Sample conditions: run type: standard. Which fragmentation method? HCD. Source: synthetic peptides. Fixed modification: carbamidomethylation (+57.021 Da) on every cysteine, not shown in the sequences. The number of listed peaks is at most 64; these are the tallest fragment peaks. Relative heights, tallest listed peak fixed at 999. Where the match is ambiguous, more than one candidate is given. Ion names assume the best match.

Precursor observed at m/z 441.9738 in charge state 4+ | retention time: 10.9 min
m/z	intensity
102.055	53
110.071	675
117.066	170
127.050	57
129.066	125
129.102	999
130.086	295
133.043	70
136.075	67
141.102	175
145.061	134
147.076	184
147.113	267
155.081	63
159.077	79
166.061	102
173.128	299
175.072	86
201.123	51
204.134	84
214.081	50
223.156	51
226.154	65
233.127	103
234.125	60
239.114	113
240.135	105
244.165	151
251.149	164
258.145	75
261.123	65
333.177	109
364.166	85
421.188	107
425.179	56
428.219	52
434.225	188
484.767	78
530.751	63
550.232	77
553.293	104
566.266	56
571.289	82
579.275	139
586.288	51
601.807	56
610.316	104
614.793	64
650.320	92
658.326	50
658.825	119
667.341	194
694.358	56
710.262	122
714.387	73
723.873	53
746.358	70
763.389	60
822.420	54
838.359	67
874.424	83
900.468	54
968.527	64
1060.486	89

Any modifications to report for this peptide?
Negative.

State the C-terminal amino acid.
Lysine, i.e. K.

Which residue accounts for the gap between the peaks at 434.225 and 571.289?
A difference of 137.064 is observed; it matches histidine (H), residue mass 137.059.

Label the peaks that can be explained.
- imm(E), 102.055
- imm(H), 110.071
- a2, 117.066
- b2-H2O, 127.050
- y1-H2O, 129.102
- y1-NH3, 130.086
- b2, 145.061
- y1, 147.113
- b3-H2O, 214.081
- y2-H2O, 258.145
- y3, 333.177
- internal HTGE, 425.179
- y4, 434.225
- y8^2+, 484.767
- y9^2+, 553.293
- y5, 571.289
- y10-NH3^2+, 601.807
- y10^2+, 610.316
- y11-H2O^2+, 658.326
- y11-NH3^2+, 658.825
- y11^2+, 667.341
- y12^2+, 723.873
- y8, 968.527

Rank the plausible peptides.
GSSSLNNHQRIHTGEK
Probability: 99%

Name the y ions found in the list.
y1, y3, y4, y5, y8, y9, y10, y11 and y12.

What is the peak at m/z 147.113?
What appears at m/z 147.113 is y1, namely the last residue (K), charge 1+.

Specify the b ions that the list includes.
b2.

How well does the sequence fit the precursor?
With a calculated m/z of 441.9739, the error comes to -0.1 ppm.